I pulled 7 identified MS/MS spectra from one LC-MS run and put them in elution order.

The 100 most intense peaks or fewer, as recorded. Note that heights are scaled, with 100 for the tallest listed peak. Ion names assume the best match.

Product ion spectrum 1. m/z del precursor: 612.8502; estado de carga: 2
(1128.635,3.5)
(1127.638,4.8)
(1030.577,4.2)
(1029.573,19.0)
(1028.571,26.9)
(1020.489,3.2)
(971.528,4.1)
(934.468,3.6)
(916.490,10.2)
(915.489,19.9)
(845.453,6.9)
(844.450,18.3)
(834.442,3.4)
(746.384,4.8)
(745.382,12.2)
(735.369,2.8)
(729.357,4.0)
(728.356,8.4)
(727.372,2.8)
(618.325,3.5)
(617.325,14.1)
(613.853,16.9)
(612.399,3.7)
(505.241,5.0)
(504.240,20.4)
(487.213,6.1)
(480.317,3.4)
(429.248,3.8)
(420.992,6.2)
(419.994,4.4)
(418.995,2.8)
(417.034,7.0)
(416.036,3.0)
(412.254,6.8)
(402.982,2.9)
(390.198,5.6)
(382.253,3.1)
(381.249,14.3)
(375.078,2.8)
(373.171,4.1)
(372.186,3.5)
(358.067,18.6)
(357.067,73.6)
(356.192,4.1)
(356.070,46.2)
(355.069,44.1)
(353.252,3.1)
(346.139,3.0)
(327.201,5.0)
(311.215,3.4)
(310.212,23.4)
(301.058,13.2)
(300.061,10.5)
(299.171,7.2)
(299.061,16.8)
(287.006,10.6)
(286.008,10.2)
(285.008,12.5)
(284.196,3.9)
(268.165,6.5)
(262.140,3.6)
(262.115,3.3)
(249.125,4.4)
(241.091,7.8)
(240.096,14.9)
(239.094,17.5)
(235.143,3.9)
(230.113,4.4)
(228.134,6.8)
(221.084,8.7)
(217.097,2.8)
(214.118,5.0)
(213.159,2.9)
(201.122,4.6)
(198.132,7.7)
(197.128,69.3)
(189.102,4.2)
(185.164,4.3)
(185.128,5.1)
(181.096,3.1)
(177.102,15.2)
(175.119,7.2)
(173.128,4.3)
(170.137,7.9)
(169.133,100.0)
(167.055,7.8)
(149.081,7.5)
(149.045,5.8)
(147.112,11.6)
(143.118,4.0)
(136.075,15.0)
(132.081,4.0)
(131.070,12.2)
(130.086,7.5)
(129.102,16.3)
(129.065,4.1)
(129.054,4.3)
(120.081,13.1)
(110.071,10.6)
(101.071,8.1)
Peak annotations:
- immonium Q, 101.07
- y1-H2O, 129.10
- y1-NH3, 130.09
- y1, 147.11
- a2, 169.13
- a2 isotope, 170.14
- b2, 197.13
- b2 isotope, 198.13
- y2, 262.14
- int(VLA), 284.20
- int(AVQ), 299.17
- b3, 310.21
- b3 isotope, 311.22
- a4, 353.25
- int(QIN), 356.19
- y3-H2O, 372.19
- y3-NH3, 373.17
- b4, 381.25
- b4 isotope, 382.25
- y3, 390.20
- int(LAVQ), 412.25
- b5, 480.32
- y4-NH3, 487.21
- y4, 504.24
- y4 isotope, 505.24
- y5, 617.33
- y5 isotope, 618.33
- y6-H2O, 727.37
- y6-NH3, 728.36
- y6-NH3 isotope, 729.36
- y6, 745.38
- y6 isotope, 746.38
- y7, 844.45
- y7 isotope, 845.45
- y8, 915.49
- y8 isotope, 916.49
- y9, 1028.57
- y9 isotope, 1029.57
- y9 2nd isotope, 1030.58
- y10, 1127.64
- y10 isotope, 1128.64
Likeliest peptide: PVLAVQINQDK [firm, 99%]

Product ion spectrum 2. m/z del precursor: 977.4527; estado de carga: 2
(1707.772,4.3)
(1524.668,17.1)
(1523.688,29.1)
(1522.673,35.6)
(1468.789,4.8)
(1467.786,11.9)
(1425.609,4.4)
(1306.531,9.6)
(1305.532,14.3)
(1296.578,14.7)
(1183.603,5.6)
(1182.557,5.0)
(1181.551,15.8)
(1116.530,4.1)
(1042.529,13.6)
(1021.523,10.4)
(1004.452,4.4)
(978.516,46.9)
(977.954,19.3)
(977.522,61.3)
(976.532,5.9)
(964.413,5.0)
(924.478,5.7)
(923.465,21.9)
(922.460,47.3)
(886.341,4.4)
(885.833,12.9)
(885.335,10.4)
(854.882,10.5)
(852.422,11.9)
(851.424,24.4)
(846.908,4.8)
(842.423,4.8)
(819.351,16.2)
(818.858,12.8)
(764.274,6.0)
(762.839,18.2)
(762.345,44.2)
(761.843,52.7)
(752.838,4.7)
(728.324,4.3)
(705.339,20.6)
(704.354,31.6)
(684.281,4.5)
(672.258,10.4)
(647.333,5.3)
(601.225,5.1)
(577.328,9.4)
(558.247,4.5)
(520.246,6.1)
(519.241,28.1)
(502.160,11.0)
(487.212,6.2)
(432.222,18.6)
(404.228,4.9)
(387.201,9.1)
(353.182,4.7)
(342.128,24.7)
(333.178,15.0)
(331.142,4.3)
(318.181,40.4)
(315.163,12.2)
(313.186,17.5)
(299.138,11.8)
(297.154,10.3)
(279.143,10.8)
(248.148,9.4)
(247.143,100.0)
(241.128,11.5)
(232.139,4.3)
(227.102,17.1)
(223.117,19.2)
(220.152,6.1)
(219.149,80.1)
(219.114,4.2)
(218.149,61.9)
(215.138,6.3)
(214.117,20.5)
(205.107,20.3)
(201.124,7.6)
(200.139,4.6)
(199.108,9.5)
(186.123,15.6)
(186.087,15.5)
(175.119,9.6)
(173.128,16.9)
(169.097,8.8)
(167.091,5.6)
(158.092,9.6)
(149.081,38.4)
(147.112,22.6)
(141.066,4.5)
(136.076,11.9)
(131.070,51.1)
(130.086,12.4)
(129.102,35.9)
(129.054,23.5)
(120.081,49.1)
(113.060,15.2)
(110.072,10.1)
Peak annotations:
- immonium F, 120.08
- y1-H2O, 129.10
- y1-NH3, 130.09
- y1, 147.11
- int(AN-CO), 158.09
- int(AN), 186.09
- int(GK), 186.12
- int(PE-CO), 199.11
- y2-H2O, 200.14
- y2-NH3, 201.12
- y2, 218.15
- int(FA), 219.11
- a2, 219.15
- a2 isotope, 220.15
- int(PE), 227.10
- b2, 247.14
- b2 isotope, 248.15
- y3-H2O, 315.16
- b3, 318.18
- int(C[Carbamidomethyl]VA), 331.14
- y3, 333.18
- int(PED), 342.13
- a4, 404.23
- b4, 432.22
- int(PEDC[Carbamidomethyl]), 502.16
- y5, 519.24
- y5 isotope, 520.25
- int(PEDC[Carbamidomethyl]V), 601.23
- y6, 647.33
- int(PEDC[Carbamidomethyl]VA), 672.26
- y7, 704.35
- y14-H2O^2, 752.84
- y14^2, 761.84
- y14^2 isotope, 762.35
- y15^2, 818.86
- y8, 851.42
- y8 isotope, 852.42
- y9, 922.46
- y9 isotope, 923.47
- y10, 1021.52
- y11, 1181.55
- y11 isotope, 1182.56
- y12, 1296.58
- y13, 1425.61
- y14, 1522.67
- y14 isotope, 1523.69
- y16, 1707.77
Likeliest peptide: VFANPEDC[Carbamidomethyl]VAFGKGEN[Deamidated]AK [firm, 99%]

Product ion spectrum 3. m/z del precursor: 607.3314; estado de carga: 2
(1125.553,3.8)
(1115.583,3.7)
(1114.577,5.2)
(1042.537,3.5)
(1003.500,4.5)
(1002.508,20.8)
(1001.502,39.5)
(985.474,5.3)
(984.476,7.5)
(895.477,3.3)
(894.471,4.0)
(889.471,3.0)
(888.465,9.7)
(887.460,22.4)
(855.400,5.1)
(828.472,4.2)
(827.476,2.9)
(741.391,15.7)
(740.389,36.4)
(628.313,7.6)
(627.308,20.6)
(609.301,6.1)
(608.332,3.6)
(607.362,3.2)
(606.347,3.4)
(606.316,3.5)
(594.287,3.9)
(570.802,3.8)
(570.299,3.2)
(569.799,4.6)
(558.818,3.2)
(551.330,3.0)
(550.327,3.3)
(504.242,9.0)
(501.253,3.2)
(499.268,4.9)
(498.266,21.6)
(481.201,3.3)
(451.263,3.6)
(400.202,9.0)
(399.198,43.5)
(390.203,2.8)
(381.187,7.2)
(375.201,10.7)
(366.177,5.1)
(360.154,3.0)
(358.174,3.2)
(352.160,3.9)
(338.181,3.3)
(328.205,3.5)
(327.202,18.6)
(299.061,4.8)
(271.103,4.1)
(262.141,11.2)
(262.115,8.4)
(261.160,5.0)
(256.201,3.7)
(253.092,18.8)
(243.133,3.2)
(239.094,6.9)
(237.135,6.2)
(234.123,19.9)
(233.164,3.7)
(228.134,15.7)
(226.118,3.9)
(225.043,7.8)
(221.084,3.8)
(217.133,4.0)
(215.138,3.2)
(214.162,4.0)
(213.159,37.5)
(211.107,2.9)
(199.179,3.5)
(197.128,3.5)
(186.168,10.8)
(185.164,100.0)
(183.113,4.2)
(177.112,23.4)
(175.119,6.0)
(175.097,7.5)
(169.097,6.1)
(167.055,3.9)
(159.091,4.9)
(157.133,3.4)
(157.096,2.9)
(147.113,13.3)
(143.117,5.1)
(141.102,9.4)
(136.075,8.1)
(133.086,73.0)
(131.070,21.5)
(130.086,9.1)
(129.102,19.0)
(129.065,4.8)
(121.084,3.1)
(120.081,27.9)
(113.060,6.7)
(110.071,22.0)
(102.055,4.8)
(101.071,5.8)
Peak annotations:
- immonium E, 102.06
- immonium H, 110.07
- immonium F, 120.08
- immonium F isotope, 121.08
- y1-H2O, 129.10
- y1-NH3, 130.09
- y1, 147.11
- a2, 185.16
- a2 isotope, 186.17
- b2, 213.16
- b2 isotope, 214.16
- int(LE-CO), 215.14
- int(LN), 228.13
- int(FL-CO), 233.16
- int(VH), 237.14
- int(LE), 243.13
- int(HD), 253.09
- int(FL), 261.16
- y2, 262.14
- b3, 327.20
- b3 isotope, 328.21
- int(VHD), 352.16
- int(EVH), 366.18
- int(LNF), 375.20
- y3-H2O, 381.19
- int(FLE), 390.20
- y3, 399.20
- y3 isotope, 400.20
- int(EVHD), 481.20
- y4, 498.27
- y4 isotope, 499.27
- y8^2, 501.25
- int(NFLE), 504.24
- y5-H2O, 609.30
- y5, 627.31
- y5 isotope, 628.31
- y6, 740.39
- y6 isotope, 741.39
- y7, 887.46
- y7 isotope, 888.47
- y7 2nd isotope, 889.47
- y8-NH3, 984.48
- y8-NH3 isotope, 985.47
- y8, 1001.50
- y8 isotope, 1002.51
- y9, 1114.58
- y9 isotope, 1115.58
Likeliest peptide: VLNFLEVHDK [firm, 99%]

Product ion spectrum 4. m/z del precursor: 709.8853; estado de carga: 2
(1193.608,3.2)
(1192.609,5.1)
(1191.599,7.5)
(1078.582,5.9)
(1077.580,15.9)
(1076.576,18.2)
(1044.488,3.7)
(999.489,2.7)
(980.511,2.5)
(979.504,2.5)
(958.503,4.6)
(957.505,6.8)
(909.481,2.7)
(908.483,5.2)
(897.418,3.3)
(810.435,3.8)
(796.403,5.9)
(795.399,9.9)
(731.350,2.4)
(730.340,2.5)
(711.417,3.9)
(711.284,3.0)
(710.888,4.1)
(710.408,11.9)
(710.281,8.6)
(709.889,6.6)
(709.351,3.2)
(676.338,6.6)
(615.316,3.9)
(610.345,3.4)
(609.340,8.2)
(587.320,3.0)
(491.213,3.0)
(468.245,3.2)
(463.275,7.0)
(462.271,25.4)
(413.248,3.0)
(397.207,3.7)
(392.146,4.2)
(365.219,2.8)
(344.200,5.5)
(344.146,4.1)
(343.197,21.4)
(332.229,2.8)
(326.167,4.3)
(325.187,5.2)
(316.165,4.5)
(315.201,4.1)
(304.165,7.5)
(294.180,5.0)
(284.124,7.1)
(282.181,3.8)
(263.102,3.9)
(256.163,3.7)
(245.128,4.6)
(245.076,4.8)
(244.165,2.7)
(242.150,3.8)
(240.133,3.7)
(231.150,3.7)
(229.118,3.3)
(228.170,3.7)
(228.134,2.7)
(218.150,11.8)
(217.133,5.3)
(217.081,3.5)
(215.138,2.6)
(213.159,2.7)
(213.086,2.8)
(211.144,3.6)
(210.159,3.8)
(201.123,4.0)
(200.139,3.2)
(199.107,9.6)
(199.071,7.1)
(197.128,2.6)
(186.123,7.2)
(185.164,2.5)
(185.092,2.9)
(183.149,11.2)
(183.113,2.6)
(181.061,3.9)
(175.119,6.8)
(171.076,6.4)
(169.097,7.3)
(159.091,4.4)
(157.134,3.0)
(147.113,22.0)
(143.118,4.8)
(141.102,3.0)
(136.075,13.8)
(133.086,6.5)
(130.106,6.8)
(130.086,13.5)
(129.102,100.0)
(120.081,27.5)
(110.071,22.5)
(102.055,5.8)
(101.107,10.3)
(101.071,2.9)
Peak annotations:
- a1, 101.11
- immonium E, 102.06
- immonium F, 120.08
- y1-H2O, 129.10
- y1-NH3, 130.09
- y1-H2O isotope, 130.11
- y1, 147.11
- y2-H2O, 200.14
- y2-NH3, 201.12
- b2-H2O, 210.16
- b2-NH3, 211.14
- y2, 218.15
- b2, 228.17
- int(ALG), 242.15
- int(PAL), 282.18
- int(DPA), 284.12
- a3, 315.20
- int(PFA), 316.17
- b3-H2O, 325.19
- b3-NH3, 326.17
- b3, 343.20
- b3 isotope, 344.20
- y3, 365.22
- b8-NH3^2, 397.21
- y4, 462.27
- y4 isotope, 463.28
- int(PALGE), 468.25
- y5, 609.34
- y5 isotope, 610.35
- int(PALGEF), 615.32
- precursor^2, 709.89
- y7, 795.40
- y7 isotope, 796.40
- b8, 810.44
- y8, 908.48
- y8 isotope, 909.48
- b9, 957.51
- b9 isotope, 958.50
- y10, 1076.58
- y10 isotope, 1077.58
- y10 2nd isotope, 1078.58
- y11, 1191.60
- y11 isotope, 1192.61
- y11 2nd isotope, 1193.61
Likeliest peptide: KVDPALGEFPFAK [firm, 99%]

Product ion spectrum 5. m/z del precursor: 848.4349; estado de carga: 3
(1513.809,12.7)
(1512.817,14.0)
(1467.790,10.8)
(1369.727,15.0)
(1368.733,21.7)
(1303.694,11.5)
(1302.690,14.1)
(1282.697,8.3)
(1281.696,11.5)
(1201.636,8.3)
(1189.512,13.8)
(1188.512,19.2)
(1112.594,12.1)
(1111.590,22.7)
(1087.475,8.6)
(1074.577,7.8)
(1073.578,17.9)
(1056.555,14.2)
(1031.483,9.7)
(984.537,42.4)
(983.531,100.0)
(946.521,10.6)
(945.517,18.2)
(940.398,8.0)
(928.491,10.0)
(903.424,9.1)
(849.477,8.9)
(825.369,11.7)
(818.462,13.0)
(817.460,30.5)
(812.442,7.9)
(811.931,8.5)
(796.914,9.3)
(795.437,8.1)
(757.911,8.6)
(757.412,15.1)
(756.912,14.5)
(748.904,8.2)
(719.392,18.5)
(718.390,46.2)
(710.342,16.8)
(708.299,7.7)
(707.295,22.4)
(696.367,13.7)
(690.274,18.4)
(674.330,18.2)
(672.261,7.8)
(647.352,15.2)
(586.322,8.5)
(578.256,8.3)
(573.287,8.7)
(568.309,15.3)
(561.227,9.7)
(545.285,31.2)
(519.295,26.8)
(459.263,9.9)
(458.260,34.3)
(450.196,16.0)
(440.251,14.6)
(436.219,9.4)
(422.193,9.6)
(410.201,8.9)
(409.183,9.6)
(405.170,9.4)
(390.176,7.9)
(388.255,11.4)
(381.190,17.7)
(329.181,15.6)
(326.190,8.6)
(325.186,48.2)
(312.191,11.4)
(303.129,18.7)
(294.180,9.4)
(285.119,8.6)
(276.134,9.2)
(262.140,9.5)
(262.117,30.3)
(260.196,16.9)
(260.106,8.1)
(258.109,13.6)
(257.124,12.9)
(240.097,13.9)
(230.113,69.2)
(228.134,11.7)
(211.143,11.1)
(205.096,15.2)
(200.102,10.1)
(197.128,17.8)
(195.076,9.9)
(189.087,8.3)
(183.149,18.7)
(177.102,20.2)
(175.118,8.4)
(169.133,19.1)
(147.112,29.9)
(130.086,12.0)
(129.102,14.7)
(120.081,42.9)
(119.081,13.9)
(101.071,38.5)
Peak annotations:
- immonium Q, 101.07
- immonium F, 120.08
- y1-H2O, 129.10
- y1-NH3, 130.09
- y1, 147.11
- b2, 189.09
- y2, 260.20
- b3-H2O, 285.12
- int(PLT-H2O), 294.18
- b3, 303.13
- int(PLT), 312.19
- int(PVQ), 325.19
- int(PVQ) isotope, 326.19
- y3, 388.26
- int(NFQ), 390.18
- int(QPLT), 440.25
- b4, 450.20
- y4, 519.30
- b5-NH3, 561.23
- int(PLTQQ), 568.31
- b5, 578.26
- y5, 647.35
- b6-NH3, 690.27
- int(PLTQQQ), 696.37
- b6, 707.30
- b6 isotope, 708.30
- y6, 718.39
- y6 isotope, 719.39
- y13^2, 756.91
- y13^2 isotope, 757.41
- y13^2 2nd isotope, 757.91
- y14-H2O^2, 811.93
- y7, 817.46
- y7 isotope, 818.46
- b8, 903.42
- y8-NH3, 928.49
- y8, 945.52
- y8 isotope, 946.52
- y17^2, 983.53
- b9, 1031.48
- y9-NH3, 1056.56
- y9, 1073.58
- y9 isotope, 1074.58
- y10, 1201.64
- y11, 1302.69
- y11 isotope, 1303.69
- y13, 1512.82
- y13 isotope, 1513.81
Likeliest peptide: STNFQEPVQPLTQQQVAQMQLK [firm, 99%]
Likely co-fragmented peptide: TQVSGLQPLVEPC[Carbamidomethyl]LR, charge 2, m/z 848.96; its peaks: y1 175.12, b2 230.11, b3 329.18, y4 545.29, b6 586.32, y5 674.33, y9 1111.59, y11 1281.70, y12 1368.73, y13 1467.79

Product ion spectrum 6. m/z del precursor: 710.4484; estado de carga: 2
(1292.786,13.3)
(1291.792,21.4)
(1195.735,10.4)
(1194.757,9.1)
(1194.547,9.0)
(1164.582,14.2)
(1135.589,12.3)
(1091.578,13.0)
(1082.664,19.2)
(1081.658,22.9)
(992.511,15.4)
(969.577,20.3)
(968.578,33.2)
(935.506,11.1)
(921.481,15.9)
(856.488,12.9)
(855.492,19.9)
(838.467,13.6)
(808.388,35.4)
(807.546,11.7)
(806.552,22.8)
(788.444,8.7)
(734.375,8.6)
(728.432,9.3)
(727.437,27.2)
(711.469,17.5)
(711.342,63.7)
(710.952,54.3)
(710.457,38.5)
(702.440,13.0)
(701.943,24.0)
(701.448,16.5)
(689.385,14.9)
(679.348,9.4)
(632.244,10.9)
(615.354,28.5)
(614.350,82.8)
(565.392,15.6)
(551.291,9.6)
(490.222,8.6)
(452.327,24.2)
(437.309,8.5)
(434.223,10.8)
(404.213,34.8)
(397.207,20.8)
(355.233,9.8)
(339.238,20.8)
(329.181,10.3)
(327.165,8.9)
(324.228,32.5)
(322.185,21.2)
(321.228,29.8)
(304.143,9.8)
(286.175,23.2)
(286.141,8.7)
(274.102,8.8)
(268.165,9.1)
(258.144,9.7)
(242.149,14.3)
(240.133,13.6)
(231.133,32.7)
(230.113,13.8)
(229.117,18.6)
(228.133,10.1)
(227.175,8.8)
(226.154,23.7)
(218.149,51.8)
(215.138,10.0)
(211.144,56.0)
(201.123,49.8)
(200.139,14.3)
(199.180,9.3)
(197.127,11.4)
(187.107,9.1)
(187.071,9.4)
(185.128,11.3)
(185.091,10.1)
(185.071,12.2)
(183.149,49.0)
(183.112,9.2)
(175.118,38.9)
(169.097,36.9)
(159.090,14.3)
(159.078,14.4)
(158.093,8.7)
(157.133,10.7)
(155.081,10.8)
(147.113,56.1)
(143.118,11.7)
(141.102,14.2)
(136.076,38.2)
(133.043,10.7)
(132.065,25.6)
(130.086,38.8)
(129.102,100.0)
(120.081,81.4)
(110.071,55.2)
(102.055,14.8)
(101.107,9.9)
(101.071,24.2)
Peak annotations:
- immonium Q, 101.07
- a1, 101.11
- immonium E, 102.06
- y1-H2O, 129.10
- y1-NH3, 130.09
- y1, 147.11
- y2-H2O, 200.14
- y2-NH3, 201.12
- y2, 218.15
- b2, 226.15
- int(PIG), 268.17
- b3-H2O, 321.23
- int(PLL), 324.23
- y3-H2O, 329.18
- b3, 339.24
- int(LLQ), 355.23
- int(PIGE), 397.21
- y4, 404.21
- int(PLLL), 437.31
- b4, 452.33
- y6, 614.35
- y6 isotope, 615.35
- precursor-H2O^2, 701.45
- precursor-NH3^2, 701.94
- precursor-NH3^2 isotope, 702.44
- y7, 727.44
- b7, 806.55
- y8-NH3, 838.47
- y8, 855.49
- y8 isotope, 856.49
- y9, 968.58
- y9 isotope, 969.58
- y10, 1081.66
- y10 isotope, 1082.66
- y11, 1194.76
- y12, 1291.79
- y12 isotope, 1292.79
Likeliest peptide: KPLLLQLPIGEAK [firm, 99%]

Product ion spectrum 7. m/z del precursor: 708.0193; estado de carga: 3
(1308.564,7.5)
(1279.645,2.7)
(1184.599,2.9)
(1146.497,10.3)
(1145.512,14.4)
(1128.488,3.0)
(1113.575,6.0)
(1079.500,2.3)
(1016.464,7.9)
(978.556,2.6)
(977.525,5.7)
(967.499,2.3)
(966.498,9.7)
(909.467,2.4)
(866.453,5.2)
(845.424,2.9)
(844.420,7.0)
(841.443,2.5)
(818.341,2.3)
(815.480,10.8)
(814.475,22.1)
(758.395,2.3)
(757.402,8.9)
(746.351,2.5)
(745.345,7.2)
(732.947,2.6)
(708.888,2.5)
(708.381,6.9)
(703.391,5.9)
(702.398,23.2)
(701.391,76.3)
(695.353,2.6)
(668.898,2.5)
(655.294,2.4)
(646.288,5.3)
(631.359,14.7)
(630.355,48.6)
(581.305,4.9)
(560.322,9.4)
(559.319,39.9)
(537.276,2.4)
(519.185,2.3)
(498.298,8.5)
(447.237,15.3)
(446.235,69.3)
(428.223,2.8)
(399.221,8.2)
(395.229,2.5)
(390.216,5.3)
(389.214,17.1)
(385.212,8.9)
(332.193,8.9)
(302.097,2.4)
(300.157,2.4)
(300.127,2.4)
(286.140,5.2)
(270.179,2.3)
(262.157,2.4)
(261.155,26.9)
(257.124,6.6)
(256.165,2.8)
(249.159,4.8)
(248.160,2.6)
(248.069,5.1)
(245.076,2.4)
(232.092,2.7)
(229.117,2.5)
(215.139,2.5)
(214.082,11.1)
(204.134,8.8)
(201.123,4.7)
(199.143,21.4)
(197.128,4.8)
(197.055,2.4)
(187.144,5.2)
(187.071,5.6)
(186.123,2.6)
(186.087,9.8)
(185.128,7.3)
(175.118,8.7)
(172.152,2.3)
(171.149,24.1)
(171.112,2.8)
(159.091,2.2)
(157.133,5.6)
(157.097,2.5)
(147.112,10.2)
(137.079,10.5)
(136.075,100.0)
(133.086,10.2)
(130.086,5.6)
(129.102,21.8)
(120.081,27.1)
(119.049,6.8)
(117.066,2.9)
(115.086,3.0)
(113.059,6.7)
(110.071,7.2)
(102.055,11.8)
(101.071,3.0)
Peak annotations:
- immonium E, 102.06
- y1-H2O, 129.10
- y1-NH3, 130.09
- immonium Y, 136.08
- immonium Y isotope, 137.08
- y1, 147.11
- int(VG), 157.10
- int(IA-CO), 157.13
- int(VA), 171.11
- a2, 171.15
- a2 isotope, 172.15
- int(IA), 185.13
- int(GGA), 186.09
- y2-H2O, 186.12
- int(AD), 187.07
- b2, 199.14
- int(LS), 201.12
- y2, 204.13
- int(DL), 229.12
- int(DE), 245.08
- int(SC[Carbamidomethyl]), 248.07
- int(IAA), 256.17
- y3, 261.16
- y3 isotope, 262.16
- b3, 270.18
- int(VAD), 286.14
- int(ADL), 300.16
- int(GDE), 302.10
- y4, 332.19
- b4, 385.21
- y5, 389.21
- y5 isotope, 390.22
- y10-NH3^2, 399.22
- y6, 446.24
- y6 isotope, 447.24
- b5, 498.30
- y7, 559.32
- y7 isotope, 560.32
- y8, 630.36
- y8 isotope, 631.36
- y9, 701.39
- y9 isotope, 702.40
- b7, 745.35
- b7 isotope, 746.35
- y10, 814.48
- y10 isotope, 815.48
- b8, 844.42
- b8 isotope, 845.42
- y11, 977.53
- b10, 1016.46
- b11, 1145.51
- b12, 1308.56
Likeliest peptide: VVADLSC[Carbamidomethyl]VGDEYIAALGGAGGK [firm, 99%]

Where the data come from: The sample was prepared from Homo sapiens. Conditions of this sample: run type: fraction series; strain: HCCLM3; material: cells; health: hepatocellular carcinoma; method: Q Exactive, data-dependent LC-MS/MS. Peptide fragmentation: HCD.